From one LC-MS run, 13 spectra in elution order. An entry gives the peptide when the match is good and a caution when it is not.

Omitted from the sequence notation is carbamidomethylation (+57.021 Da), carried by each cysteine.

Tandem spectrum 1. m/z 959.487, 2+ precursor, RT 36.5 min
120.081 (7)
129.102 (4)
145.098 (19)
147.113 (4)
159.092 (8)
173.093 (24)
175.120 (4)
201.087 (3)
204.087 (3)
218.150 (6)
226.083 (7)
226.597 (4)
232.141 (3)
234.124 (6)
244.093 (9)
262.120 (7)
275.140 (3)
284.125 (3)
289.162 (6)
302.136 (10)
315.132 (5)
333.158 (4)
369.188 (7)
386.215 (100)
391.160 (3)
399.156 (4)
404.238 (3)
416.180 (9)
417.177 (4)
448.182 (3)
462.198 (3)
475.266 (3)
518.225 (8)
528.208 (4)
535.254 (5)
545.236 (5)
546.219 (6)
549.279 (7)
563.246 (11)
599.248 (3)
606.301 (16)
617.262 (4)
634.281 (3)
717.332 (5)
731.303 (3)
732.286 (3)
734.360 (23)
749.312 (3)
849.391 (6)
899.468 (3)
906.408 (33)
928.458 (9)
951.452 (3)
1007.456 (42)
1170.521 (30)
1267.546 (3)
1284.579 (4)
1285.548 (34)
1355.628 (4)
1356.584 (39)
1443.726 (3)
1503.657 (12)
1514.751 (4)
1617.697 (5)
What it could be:
1. RVSAGLAEN(+0.98)QSLSEAWAK - 40%
Measured neutral mass: 1916.959 Da
Ion assignments:
147.113 y1
218.150 y2
475.266 y4
899.468 b9
1443.726 b14
1514.751 b15
129.102 y1-H2O
159.092 immonium W

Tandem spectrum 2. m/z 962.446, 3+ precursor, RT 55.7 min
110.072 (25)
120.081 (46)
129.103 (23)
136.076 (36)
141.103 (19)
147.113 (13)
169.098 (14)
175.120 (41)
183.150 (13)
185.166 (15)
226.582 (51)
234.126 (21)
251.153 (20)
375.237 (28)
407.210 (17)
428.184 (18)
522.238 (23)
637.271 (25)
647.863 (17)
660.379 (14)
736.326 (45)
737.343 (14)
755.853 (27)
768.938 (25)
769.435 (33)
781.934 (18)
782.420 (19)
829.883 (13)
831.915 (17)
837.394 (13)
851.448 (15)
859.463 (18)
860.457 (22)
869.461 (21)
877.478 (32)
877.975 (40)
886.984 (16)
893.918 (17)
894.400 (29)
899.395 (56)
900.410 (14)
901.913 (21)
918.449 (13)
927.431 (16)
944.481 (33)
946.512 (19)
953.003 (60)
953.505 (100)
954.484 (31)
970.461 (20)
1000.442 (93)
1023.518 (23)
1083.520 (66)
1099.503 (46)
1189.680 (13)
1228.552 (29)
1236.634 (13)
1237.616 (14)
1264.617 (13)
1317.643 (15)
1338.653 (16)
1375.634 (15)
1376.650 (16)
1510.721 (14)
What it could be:
1. LPD(-18.01)SFRPSSNPGTGDFEVTYVDDTMR - 55%
2. LPDSFRPS(-18.01)SNPGTGDFEVTYVDDTMR - 10%
3. LPDSFRPSS(-18.01)NPGTGDFEVTYVDDTMR - 10%
4. LPDS(-18.01)FRPSSNPGTGDFEVTYVDDTMR - 10%
Measured neutral mass: 2884.316 Da
Ion assignments (best match):
175.120 y1
407.210 y3
522.238 y4
637.271 y5
736.326 y6
899.395 y7
1000.442 y8
1099.503 y9
1228.552 y10
1375.634 y11
901.913 y16^2+
1083.520 b10
1237.616 b12
1338.653 b13
1510.721 b15
755.853 b15^2+
893.918 b17^2+
183.150 a2
120.081 immonium F
136.076 immonium Y
1376.650 y11 iso1

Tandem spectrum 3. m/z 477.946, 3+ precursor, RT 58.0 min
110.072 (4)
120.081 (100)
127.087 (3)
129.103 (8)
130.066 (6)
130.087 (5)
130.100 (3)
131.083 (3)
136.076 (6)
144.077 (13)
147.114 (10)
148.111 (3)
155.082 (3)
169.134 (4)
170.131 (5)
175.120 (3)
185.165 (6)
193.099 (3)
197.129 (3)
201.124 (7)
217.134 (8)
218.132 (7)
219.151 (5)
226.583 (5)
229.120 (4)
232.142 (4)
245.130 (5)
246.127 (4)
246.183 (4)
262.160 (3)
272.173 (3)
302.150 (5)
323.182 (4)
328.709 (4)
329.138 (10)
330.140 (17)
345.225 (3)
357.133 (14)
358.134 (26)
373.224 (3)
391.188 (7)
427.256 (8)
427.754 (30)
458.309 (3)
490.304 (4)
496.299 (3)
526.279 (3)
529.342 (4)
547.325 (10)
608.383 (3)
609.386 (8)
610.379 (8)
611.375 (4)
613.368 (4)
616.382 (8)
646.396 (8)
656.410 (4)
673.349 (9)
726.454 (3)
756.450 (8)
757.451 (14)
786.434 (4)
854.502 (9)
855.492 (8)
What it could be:
1. LAHGFFLVGPFVK - 98%
Bond coverage: 8 of 12
Measured neutral mass: 1430.816 Da
Order not shown by the fragments: L1-F5
Ion assignments:
147.114 y1
246.183 y2
197.129 y3^2+
490.304 y4
547.325 y5
646.396 y6
526.279 b5
673.349 b6
786.434 b7
129.103 y1-H2O
130.087 y1-NH3
302.150 int GPF
110.072 immonium H
120.081 immonium F

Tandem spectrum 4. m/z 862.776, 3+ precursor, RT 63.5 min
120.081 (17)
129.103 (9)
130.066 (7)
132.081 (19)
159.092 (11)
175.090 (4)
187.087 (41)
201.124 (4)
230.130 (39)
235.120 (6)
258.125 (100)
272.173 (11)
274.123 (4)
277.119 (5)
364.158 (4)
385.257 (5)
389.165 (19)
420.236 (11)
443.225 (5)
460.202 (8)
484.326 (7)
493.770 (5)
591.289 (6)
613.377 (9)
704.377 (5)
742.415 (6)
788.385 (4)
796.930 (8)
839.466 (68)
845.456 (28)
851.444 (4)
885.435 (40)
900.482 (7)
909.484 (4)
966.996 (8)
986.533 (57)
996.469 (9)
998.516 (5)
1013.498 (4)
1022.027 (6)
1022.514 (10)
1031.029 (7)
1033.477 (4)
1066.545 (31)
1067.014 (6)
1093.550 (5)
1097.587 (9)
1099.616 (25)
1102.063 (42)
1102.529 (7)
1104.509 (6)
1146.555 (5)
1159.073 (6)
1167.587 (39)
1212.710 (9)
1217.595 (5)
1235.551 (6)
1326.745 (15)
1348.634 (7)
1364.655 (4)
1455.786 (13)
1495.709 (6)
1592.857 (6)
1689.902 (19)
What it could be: no peptide assigned
Measured neutral mass: 2585.306 Da

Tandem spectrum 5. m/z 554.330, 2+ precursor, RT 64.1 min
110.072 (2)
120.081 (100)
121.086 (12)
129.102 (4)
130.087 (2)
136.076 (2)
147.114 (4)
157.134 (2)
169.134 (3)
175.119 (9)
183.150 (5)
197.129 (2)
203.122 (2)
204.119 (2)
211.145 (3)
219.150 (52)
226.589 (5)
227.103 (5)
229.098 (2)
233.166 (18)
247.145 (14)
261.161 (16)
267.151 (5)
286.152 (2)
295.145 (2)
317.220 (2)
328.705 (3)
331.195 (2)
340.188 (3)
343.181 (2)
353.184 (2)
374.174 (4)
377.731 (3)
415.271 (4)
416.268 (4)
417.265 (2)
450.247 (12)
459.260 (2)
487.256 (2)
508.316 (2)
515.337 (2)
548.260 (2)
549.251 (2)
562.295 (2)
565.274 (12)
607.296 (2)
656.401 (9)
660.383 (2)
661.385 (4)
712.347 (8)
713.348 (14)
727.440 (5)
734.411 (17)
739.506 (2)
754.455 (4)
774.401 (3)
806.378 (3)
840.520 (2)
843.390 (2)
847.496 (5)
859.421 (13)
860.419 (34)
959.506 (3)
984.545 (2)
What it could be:
1. IFIPEFLTK - 55%
Measured neutral mass: 1106.645 Da
Ion assignments:
147.114 y1
508.316 y4
734.411 y6
847.496 y7
261.161 b2
129.102 y1-H2O
130.087 y1-NH3
233.166 a2
340.188 int IPE
374.174 int PEF
487.256 int FIPE
120.081 immonium F
121.086 immonium F iso1

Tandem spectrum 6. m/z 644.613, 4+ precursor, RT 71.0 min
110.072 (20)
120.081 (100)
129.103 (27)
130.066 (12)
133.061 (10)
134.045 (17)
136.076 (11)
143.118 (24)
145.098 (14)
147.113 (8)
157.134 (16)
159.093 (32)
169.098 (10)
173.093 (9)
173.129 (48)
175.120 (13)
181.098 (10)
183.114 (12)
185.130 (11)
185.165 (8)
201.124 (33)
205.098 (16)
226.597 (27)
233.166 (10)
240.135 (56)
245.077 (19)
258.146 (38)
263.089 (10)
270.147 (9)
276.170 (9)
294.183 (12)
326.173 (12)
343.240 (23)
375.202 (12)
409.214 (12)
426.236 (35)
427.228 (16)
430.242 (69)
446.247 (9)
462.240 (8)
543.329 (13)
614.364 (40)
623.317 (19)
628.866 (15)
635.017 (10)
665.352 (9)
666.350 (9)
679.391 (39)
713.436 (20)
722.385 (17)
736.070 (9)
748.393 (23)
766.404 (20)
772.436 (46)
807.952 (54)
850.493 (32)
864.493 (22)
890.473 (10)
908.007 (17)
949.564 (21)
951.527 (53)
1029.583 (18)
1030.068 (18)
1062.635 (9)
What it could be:
1. LSGLFGVSSLAWTGHLVHVAIPASR - 99%
Bond coverage: 18 of 24
Measured neutral mass: 2574.423 Da
Order not shown by the fragments: L1-S2, L4-F5, G6-V7, G14-H15, P22-S24
Ion assignments:
175.120 y1
430.242 y4
543.329 y5
614.364 y6
713.436 y7
850.493 y8
949.564 y9
1062.635 y10
628.866 y12^2+
679.391 y13^2+
772.436 y14^2+
807.952 y15^2+
864.493 y16^2+
908.007 y17^2+
951.527 y18^2+
1029.583 y20^2+
201.124 b2
258.146 b3
183.114 b2-H2O
240.135 b3-H2O
748.393 b15-H2O^2+
173.129 a2
157.134 int LA-CO
169.098 int PA
185.130 int LA
205.098 int FG
375.202 int GLFG
110.072 immonium H
120.081 immonium F
159.093 immonium W

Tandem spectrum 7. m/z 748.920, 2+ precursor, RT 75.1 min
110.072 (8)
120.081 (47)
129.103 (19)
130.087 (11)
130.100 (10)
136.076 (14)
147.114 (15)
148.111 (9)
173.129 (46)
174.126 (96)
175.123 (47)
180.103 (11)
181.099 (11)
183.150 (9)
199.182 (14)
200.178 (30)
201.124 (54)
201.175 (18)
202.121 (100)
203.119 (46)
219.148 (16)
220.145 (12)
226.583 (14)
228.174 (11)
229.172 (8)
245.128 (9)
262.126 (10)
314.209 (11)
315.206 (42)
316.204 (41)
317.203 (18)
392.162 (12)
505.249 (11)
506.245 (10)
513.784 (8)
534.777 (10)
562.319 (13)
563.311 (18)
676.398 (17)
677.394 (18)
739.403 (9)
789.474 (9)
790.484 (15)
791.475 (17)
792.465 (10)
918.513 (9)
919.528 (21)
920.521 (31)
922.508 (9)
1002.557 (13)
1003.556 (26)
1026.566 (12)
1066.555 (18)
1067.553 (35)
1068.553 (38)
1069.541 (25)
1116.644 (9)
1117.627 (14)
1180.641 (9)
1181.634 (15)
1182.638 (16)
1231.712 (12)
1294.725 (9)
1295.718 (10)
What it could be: unknown
Measured neutral mass: 1495.825 Da

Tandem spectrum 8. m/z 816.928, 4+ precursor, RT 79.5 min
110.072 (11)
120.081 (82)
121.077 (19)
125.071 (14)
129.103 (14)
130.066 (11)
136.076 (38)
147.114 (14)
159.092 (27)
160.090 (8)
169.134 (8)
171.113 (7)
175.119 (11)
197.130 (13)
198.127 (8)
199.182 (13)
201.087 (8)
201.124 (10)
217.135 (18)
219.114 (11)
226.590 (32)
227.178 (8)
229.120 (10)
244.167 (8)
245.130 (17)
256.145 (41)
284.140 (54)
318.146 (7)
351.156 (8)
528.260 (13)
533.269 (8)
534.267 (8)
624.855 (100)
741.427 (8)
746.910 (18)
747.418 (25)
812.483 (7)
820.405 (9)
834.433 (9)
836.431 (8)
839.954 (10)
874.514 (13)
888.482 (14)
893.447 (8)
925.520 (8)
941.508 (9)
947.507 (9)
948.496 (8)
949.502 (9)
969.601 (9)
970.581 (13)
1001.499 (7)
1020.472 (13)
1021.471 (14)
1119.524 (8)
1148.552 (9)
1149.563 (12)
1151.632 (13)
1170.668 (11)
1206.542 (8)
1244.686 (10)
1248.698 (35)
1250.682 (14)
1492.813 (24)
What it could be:
1. SKDFDNIAEVELGAPWPFPPLEATATLAHK - 90%
Bond coverage: 10 of 29
Measured neutral mass: 3263.683 Da
Order not shown by the fragments: S1-E9, E11-A14, P17-F18, P20-L21, E22-A23, T24-H29
Ion assignments:
147.114 y1
741.427 y7
941.508 y9
1151.632 y11
1248.698 y12
624.855 y12^2+
1492.813 y14
746.910 y14^2+
839.954 y15^2+
888.482 y16^2+
1020.472 b9
1119.524 b10
129.103 y1-H2O
198.127 b2-H2O
528.260 int PWPF
110.072 immonium H
120.081 immonium F
159.092 immonium W
747.418 y14^2+ iso1
1021.471 b9 iso1

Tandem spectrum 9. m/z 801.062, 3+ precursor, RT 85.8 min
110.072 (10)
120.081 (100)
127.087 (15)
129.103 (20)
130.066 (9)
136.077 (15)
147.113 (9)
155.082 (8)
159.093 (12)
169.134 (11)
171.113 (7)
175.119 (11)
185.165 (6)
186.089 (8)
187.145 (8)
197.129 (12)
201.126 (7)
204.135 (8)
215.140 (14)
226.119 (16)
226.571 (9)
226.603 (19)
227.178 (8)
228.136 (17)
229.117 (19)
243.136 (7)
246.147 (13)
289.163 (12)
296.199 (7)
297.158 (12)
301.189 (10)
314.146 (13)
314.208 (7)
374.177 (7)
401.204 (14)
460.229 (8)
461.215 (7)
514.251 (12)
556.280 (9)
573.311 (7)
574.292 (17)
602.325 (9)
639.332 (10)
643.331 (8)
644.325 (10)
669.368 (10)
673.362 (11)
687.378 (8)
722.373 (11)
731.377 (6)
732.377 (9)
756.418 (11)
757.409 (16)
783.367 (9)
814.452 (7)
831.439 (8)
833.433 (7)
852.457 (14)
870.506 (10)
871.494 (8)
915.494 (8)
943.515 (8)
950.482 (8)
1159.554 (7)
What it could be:
1. KIQEHFEDFFEDLFEELGK picked at isotope +1 - 75%
Measured neutral mass: 2400.164 Da (M+1 peak)
Ion assignments:
147.113 y1
204.135 y2
722.373 y6
950.482 y8
514.251 b8^2+
129.103 y1-H2O
110.072 immonium H
120.081 immonium F

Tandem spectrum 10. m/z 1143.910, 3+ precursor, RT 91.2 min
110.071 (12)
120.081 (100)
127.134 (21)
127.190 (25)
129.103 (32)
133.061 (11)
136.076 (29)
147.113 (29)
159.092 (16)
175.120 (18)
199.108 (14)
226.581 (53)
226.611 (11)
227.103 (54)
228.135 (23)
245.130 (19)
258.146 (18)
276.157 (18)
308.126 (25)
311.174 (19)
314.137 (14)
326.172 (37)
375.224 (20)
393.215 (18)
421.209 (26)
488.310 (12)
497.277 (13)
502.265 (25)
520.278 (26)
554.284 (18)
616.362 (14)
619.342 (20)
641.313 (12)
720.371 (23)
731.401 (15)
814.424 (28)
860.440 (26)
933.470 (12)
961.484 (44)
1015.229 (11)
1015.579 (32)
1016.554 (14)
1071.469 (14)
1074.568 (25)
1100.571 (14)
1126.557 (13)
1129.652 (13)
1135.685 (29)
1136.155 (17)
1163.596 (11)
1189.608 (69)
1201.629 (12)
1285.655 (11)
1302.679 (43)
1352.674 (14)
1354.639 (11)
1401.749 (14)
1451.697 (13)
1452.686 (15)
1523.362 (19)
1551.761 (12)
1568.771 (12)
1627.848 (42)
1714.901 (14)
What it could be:
1. SYGLVVQSVYDNGSVFSPEVLDLTEDQLVEK - 99%
Bond coverage: 19 of 30
Measured neutral mass: 3428.708 Da
Order not shown by the fragments: S1-G3, Q7-V15, P18-E19
Ion assignments:
147.113 y1
276.157 y2
375.224 y3
488.310 y4
616.362 y5
731.401 y6
860.440 y7
961.484 y8
1074.568 y9
1189.608 y10
1302.679 y11
1401.749 y12
1627.848 y14
814.424 y14^2+
1714.901 y15
308.126 b3
421.209 b4
520.278 b5
619.342 b6
1568.771 b15
129.103 y1-H2O
258.146 y2-H2O
1285.655 y11-NH3
502.265 b5-H2O
1451.697 b14-H2O
1452.686 b14-NH3
1551.761 b15-NH3
393.215 a4
199.108 int PE-CO
227.103 int PE
228.135 int VQ
314.137 int SPE
326.172 int PEV
554.284 int PEVLD
120.081 immonium F
136.076 immonium Y

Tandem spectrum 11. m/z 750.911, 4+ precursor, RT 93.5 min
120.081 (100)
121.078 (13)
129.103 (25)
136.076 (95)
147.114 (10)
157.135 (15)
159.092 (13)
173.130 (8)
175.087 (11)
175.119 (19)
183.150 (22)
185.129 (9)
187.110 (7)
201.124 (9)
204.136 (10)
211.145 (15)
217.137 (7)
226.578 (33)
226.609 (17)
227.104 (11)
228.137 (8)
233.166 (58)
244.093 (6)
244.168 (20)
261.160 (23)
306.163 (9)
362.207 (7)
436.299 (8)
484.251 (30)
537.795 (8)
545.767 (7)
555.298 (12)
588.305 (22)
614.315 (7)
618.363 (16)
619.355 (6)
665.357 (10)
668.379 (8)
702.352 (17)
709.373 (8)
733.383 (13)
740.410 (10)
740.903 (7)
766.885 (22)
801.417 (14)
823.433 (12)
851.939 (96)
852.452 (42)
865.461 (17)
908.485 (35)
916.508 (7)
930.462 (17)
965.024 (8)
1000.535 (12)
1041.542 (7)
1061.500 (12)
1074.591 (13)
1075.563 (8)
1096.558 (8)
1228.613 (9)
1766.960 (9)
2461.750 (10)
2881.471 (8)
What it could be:
1. FIPLPWKPELVFTGLSIMEVNPETNK picked at isotope +1 - 90%
Bond coverage: 9 of 25
Measured neutral mass: 2999.615 Da (M+1 peak)
Order not shown by the fragments: F1-I2, P3-F12, T13-I17, P22-E23, T24-N25
Ion assignments:
147.114 y1
362.207 y3
588.305 y5
702.352 y6
801.417 y7
930.462 y8
1061.500 y9
766.885 y14^2+
261.160 b2
129.103 y1-H2O
233.166 a2
120.081 immonium F
159.092 immonium W

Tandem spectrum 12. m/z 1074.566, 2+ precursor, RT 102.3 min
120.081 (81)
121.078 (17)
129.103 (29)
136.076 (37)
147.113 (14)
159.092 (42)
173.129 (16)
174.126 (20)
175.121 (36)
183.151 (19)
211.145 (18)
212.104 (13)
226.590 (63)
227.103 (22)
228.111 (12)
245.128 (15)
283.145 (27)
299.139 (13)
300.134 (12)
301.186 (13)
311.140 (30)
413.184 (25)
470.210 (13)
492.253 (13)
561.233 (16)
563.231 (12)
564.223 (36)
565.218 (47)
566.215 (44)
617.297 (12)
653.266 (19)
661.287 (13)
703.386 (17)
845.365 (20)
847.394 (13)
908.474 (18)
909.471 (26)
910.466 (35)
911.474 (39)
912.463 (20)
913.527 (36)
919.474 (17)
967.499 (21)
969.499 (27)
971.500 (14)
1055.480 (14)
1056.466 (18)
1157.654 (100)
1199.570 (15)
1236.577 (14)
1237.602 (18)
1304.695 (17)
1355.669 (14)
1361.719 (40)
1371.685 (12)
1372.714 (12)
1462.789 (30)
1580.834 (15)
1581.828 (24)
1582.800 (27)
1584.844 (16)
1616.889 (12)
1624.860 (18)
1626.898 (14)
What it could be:
1. FYINFTGFPFPLGPFLNR picked at isotope +1 - 80%
2. FYIN(+0.98)FTGFPFPLGPFLNR - 10%
Measured neutral mass: 2147.117 Da (M+1 peak)
Ion assignments (best match):
175.121 y1
703.386 y6
913.527 y8
1157.654 y10
1304.695 y11
1361.719 y12
1462.789 y13
311.140 b2
910.466 y16-NH3^2+
283.145 a2
120.081 immonium F
136.076 immonium Y

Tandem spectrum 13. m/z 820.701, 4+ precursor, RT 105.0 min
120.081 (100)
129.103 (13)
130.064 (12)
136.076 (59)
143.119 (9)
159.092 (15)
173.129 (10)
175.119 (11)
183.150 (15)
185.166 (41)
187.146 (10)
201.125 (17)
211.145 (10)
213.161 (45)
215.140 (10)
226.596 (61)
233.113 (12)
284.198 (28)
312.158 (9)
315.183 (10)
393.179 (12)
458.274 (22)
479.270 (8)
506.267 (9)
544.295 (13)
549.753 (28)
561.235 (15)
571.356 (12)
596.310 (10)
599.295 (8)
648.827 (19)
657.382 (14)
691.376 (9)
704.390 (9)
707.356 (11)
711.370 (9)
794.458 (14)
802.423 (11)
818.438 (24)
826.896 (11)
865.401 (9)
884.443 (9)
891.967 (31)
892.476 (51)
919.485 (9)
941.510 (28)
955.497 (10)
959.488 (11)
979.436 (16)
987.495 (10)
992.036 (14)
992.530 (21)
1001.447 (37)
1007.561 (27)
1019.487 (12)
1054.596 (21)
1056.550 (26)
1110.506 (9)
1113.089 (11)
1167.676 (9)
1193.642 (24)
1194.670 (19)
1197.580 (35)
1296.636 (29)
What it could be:
1. LVALGGPDAFLLESIFNNTIWGHLELPVSR picked at isotope +1 - 90%
Bond coverage: 14 of 29
Measured neutral mass: 3278.775 Da (M+1 peak)
Order not shown by the fragments: L1-V2, L4-F10, S14-I15, T19-I20, G22-E25, P27-S29
Ion assignments:
175.119 y1
458.274 y4
571.356 y5
1007.561 y9
1193.642 y10
704.390 y12^2+
818.438 y14^2+
891.967 y15^2+
992.036 y17^2+
1056.550 y18^2+
1113.089 y19^2+
213.161 b2
284.198 b3
941.510 b10
1054.596 b11
1167.676 b12
185.166 a2
173.129 int SI-CO
183.150 int LP-CO
187.146 int TI-CO
201.125 int SI
211.145 int LP
215.140 int TI
120.081 immonium F
159.092 immonium W
892.476 y15^2+ iso1
992.530 y17^2+ iso1

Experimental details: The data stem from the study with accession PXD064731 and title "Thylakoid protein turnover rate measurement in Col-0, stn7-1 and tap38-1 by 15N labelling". Source organism: Arabidopsis thaliana. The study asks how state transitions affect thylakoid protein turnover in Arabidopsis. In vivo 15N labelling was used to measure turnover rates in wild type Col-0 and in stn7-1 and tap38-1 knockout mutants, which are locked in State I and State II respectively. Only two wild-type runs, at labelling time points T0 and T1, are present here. Proteins were proteolysed with trypsin. MS2 spectra: HCD, acquired on Orbitrap Exploris 240.